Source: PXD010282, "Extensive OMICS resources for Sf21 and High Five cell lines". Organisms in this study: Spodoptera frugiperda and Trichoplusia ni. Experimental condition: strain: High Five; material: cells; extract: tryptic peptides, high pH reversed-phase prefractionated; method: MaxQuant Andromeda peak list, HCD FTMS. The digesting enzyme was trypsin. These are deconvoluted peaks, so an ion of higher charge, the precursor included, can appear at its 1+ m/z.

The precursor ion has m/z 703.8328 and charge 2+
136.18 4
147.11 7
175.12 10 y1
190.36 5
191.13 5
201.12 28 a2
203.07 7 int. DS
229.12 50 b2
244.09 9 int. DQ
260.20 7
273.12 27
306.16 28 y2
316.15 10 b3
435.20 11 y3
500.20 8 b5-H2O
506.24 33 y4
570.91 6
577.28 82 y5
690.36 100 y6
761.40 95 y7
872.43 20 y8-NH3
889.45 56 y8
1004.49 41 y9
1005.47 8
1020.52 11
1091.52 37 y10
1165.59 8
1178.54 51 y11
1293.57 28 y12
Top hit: LDSSDQALAAEMR
Certainty: confident
Modifications: none; Chemical formula: C56H95N17O23S; Calculated mass: 1405.6507 Da; Precursor mass error: +0.2 ppm; Bonds covered: 12 of 12